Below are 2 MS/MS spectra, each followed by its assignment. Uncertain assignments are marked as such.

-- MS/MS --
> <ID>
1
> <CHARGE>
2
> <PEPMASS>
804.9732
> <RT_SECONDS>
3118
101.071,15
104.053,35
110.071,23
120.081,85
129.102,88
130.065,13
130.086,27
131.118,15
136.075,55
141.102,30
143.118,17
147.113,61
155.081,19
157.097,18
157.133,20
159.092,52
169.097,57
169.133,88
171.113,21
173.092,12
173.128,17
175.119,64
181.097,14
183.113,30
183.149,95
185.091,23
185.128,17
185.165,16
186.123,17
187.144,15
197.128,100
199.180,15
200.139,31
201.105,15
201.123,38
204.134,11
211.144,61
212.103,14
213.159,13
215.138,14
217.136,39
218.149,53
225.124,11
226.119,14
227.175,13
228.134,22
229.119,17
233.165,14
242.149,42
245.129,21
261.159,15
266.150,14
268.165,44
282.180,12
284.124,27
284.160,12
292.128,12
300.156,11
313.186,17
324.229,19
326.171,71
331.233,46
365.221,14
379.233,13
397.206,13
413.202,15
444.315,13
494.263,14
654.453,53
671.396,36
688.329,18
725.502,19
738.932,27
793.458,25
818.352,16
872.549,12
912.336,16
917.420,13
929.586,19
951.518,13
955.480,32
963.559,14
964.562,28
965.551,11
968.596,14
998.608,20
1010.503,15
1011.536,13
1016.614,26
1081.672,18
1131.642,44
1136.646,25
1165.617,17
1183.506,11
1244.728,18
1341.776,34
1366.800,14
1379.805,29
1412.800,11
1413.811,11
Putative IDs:
1. VPAPLDSGFAPLILAK (prob. 75%)
2. something unlisted (prob. 25%)
Precursor neutral mass: 1607.932 Da
What each peak is: 147.113 is y1 +K, 218.149 is y2 +A, 331.233 is y3 +L, 444.315 is y4 +I, 654.453 is y6 +PL, 725.502 is y7 +A, 872.549 is y8 +F, 929.586 is y9 +G, 1016.614 is y10 +S, 1131.642 is y11 +D, 1244.728 is y12 +L, 1341.776 is y13 +P, 671.396 is y13++, 1412.800 is y14 +A, 197.128 is b2 +VP, 268.165 is b3 +A, 365.221 is b4 +P, 955.480 is b10, 1165.617 is b12 +PL, 129.102 is y1-H2O, 130.086 is y1-NH3, 200.139 is y2-H2O, 201.123 is y2-NH3, 998.608 is y10-H2O, 169.133 is a2, 266.150 is int(PAP), 282.180 is int(APL), 292.128 is int(SGF), 324.229 is int(PLI), 326.171 is int(PLD), 379.233 is int(PAPL), 397.206 is int(APLD), 413.202 is int(PLDS), 494.263 is int(PAPLD), 120.081 is immonium F, 1413.811 is y14 iso1

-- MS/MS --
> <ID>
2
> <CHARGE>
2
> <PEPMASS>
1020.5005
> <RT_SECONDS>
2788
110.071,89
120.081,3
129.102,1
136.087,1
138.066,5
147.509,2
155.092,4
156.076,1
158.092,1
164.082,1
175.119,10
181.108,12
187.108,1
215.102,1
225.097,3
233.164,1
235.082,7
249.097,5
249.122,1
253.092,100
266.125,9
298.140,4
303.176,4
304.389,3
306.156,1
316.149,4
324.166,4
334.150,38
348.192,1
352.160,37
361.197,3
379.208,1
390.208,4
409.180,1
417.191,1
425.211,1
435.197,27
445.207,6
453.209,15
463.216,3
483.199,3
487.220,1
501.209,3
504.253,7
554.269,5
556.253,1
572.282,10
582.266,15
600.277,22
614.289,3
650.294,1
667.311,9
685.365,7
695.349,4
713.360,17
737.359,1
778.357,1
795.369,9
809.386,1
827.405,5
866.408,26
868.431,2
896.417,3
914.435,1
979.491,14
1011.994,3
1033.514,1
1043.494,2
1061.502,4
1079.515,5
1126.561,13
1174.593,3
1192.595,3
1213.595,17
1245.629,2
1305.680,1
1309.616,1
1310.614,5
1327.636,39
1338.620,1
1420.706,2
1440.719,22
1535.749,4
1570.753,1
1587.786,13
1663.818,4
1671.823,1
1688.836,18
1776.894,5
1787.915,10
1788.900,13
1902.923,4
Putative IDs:
1. HDVTFINSFIAQYNSGAR (prob. 75%)
2. something unlisted (prob. 25%)
Precursor neutral mass: 2038.986 Da
What each peak is: 175.119 is y1 +R, 303.176 is y3 +GA, 390.208 is y4 +S, 504.253 is y5 +N, 667.311 is y6 +Y, 795.369 is y7 +Q, 866.408 is y8 +A, 979.491 is y9 +I, 1126.561 is y10 +F, 1213.595 is y11 +S, 1327.636 is y12 +N, 1440.719 is y13 +I, 1587.786 is y14 +F, 1688.836 is y15 +T, 1787.915 is y16 +V, 1902.923 is y17 +D, 253.092 is b2 +HD, 352.160 is b3 +V, 453.209 is b4 +T, 600.277 is b5 +F, 713.360 is b6 +I, 827.405 is b7 +N, 914.435 is b8 +S, 1061.502 is b9 +F, 1174.593 is b10 +I, 1245.629 is b11 +A, 158.092 is y1-NH3, 487.220 is y5-NH3, 650.294 is y6-NH3, 1309.616 is y12-H2O, 1310.614 is y12-NH3, 1570.753 is y14-NH3, 1671.823 is y15-NH3, 235.082 is b2-H2O, 334.150 is b3-H2O, 435.197 is b4-H2O, 582.266 is b5-H2O, 695.349 is b6-H2O, 809.386 is b7-H2O, 896.417 is b8-H2O, 1043.494 is b9-H2O, 225.097 is a2, 324.166 is a3, 425.211 is a4, 572.282 is a5, 685.365 is a6, 1033.514 is a9, 1011.994 is precursor-NH3++, 187.108 is int(DV-CO), 215.102 is int(DV), 249.122 is int(TF), 298.140 is int(DVT-H2O), 316.149 is int(DVT), 348.192 is int(VTF), 463.216 is int(DVTF), 110.071 is immonium H, 120.081 is immonium F

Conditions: The biological material was derived from Prorocentrum donghaiense. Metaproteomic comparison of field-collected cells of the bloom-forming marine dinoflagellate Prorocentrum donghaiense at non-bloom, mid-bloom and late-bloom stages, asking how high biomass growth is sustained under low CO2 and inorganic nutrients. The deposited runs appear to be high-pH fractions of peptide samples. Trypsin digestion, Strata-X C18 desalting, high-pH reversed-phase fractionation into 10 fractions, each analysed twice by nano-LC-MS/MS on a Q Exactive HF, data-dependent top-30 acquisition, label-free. Sample details: material: cells (field phytoplankton); setting: coastal sea, dinoflagellate bloom area; extract: tryptic peptides, high-pH reversed-phase fraction. The protein sample was treated with trypsin for digestion. Peptides were fragmented with HCD and the spectra were recorded on Q Exactive HF.